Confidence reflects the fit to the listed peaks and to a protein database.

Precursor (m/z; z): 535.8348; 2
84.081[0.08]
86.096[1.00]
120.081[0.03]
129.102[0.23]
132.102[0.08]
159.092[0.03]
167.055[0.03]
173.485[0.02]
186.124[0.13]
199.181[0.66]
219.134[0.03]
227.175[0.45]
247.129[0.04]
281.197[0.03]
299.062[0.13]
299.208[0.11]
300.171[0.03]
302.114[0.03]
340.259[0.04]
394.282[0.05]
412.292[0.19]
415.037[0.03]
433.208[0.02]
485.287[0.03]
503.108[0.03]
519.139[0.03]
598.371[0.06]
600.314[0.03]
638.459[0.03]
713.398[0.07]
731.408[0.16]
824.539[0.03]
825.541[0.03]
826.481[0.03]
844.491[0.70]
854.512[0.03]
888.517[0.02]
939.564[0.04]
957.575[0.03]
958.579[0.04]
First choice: IILGKIWDL [0.65] or LILGKIWDL [0.30]
Peak identities, taking the likeliest candidate:
- 86.096: imm L/I
- 844.491: y7
- 199.181: a2
- 227.175: b2
- 412.292: internal ILGK
- 731.408: y6
- 186.124: internal GK
- 299.208: internal LGK
- 132.102: y1
- 84.081: imm K-NH3
- 713.398: y6-H2O
- 340.259: b3
- 247.129: y2
- 939.564: b8
- 958.579: y8 M+1
- 957.575: y8
- 159.092: imm W
- 485.287: internal GKIW
- 300.171: internal IW
- 825.541: b7 M+1
- 824.539: b7
- 302.114: internal WD
- 826.481: y7-H2O
- 638.459: b6
- 433.208: y3

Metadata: In terms of species, the sample is from Homo sapiens. The sample: run type: fraction series; strain: SK-N-MC expressing HLA-A*02:01; material: cells; health: Ewing sarcoma; treatment: interferon gamma; dose: 100 IU/mL; time: 24 h; extract: HLA class I peptides (bb7.2 immunoprecipitation); fraction: 2. Measurement was carried out with no protease digestion. The peptide ions were fragmented by HCD; the mass spectrometer was Orbitrap Fusion.